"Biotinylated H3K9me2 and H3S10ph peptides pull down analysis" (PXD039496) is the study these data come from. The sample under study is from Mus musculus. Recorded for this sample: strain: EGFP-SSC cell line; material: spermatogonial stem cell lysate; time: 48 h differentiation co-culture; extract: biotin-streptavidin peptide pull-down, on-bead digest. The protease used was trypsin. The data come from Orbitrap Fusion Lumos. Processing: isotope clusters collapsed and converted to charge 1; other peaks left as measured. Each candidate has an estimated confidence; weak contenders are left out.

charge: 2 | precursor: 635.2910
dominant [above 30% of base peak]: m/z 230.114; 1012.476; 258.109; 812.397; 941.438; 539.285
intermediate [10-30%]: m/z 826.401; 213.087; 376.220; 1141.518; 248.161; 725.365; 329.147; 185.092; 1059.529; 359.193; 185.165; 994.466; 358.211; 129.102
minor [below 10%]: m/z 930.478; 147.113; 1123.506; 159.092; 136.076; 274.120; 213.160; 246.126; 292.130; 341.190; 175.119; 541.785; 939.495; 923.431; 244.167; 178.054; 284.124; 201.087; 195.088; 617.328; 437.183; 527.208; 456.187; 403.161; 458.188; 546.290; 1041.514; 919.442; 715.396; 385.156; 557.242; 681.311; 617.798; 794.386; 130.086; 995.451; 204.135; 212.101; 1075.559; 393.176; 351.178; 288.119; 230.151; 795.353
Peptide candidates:
1) (cam)-AEAESWYQTK - very likely, 85%
PTMs: carbamidomethylation on the N-terminus
Chemical formula: C56H80N14O20
Monoisotopic mass: 1268.5673 Da
Mass error: +0.1 ppm
Bond coverage: 9 of 9
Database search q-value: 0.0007
Neutral mass: 1268.567 Da
Residues whose order the peaks leave open: none
Ion assignments: 129.102 [y1-H2O] | 130.086 [y1-NH3] | 136.076 [imm. Y] | 147.113 [y1] | 159.092 [imm. W] | 201.087 [internal-EA] | 230.114 [a2] | 230.151 [y2-H2O] | 246.126 [internal-SW-CO] | 248.161 [y2] | 258.109 [b2] | 274.120 [internal-SW] | 288.119 [internal-AES] | 292.130 [internal-YQ] | 329.147 [b3] | 358.211 [y3-H2O] | 359.193 [y3-NH3] | 376.220 [y3] | 393.176 [internal-YQT] | 403.161 [internal-ESW] | 437.183 [internal-SWY] | 458.188 [b4] | 527.208 [b5-H2O] | 539.285 [y4] | 725.365 [y5] | 794.386 [y6-H2O] | 812.397 [y6] | 923.431 [y7-H2O] | 941.438 [y7] | 994.466 [y8-H2O] | 995.451 [y8-NH3] | 1012.476 [y8] | 1123.506 [y9-H2O] | 1141.518 [y9]